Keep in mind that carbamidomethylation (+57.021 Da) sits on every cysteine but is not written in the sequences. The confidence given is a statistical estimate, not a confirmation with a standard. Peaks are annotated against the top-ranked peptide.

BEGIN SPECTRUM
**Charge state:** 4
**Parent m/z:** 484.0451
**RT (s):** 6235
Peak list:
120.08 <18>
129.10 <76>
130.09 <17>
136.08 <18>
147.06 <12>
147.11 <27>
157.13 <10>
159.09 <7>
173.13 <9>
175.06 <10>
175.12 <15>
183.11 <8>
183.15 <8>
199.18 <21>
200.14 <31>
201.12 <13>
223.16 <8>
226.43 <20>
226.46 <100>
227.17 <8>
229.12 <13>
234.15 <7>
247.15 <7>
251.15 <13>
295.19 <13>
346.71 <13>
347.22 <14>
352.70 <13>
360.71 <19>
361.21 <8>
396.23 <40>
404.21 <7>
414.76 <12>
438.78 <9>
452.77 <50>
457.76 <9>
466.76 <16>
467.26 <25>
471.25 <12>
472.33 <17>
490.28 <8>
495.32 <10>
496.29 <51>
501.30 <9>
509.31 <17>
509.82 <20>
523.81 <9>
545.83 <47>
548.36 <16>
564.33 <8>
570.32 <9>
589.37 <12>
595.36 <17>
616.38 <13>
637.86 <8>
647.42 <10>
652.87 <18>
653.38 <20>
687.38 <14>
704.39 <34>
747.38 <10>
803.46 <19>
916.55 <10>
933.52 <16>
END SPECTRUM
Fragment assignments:
147.11,y1+
234.15,y2+
347.22,y3+
589.37,y5+
295.19,y5++
704.39,y6+
352.70,y6++
803.46,y7+
916.55,y8+
360.71,b6++
396.23,b7++
452.77,b8++
509.31,b9++
129.10,y1-H2O+
130.09,y1-NH3+
200.14,a2+
471.25,N(deam)NKI internal
509.82,b9++ M+1
Top candidate: NLKNLHALILVN(deam)NKISK 98%
Modifications: deamidation on N12 | Calculated mass: 1932.1520 Da | Precursor error: -0.4 ppm | Share of listed intensity explained: 37% | Bond coverage: 10 of 16 | Protein: Decorin (DCN, P07585) | Measured neutral mass: 1932.151 Da | Order not fixed by the main ion series: N1-H6, N13-K14

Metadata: This one is from Homo sapiens. Sample conditions: material: decellularized placental extracellular matrix. The peptides result from digestion with trypsin. Acquisition instrument: Orbitrap Exploris 480.